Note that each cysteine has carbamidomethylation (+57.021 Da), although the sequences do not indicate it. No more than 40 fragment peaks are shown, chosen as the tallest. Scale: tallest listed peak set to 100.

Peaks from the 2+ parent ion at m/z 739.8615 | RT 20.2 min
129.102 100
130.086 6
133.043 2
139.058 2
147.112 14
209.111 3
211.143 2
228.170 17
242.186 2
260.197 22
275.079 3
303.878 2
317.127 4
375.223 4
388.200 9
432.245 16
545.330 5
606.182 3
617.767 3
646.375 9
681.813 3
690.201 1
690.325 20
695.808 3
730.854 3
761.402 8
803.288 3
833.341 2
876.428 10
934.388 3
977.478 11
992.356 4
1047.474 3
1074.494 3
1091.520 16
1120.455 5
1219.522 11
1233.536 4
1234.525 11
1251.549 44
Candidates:
1. VKCNTDDTIGDLK - high
PTMs: only the fixed ones
Calculated mass: 1477.7083 Da
Share of listed intensity explained: 93%
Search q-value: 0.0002
Species: Homo sapiens
Precursor neutral mass: 1477.708 Da
What each peak is: {"y1": 147.112, "y2": 260.197, "y3": 375.223, "y4": 432.245, "y5": 545.330, "y6": 646.375, "y7": 761.402, "y8": 876.428, "y9": 977.478, "y10": 1091.520, "y11": 1251.549, "y12++": 690.325, "b2": 228.170, "b3": 388.200, "b7": 833.341, "b8": 934.388, "b9": 1047.474, "b11": 1219.522, "y1-H2O": 129.102, "y1-NH3": 130.086, "y2-H2O": 242.186, "y10-NH3": 1074.494, "y11-H2O": 1233.536, "y11-NH3": 1234.525, "y11-NH3++": 617.767, "y12-NH3++": 681.813, "b2-NH3": 211.143, "prec-H2O++": 730.854, "int CN": 275.079, "C(cam) immonium": 133.043}

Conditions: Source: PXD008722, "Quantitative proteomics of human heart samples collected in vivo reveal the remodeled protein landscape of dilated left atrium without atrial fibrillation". The sample was prepared from Homo sapiens. Recorded for this sample: material: right atrium biopsy; clinical group: mitral valve regurgitation; fraction: 1. Proteolysis was carried out with trypsin. The mass spectrometer used was Q Exactive, with HCD as the fragmentation method.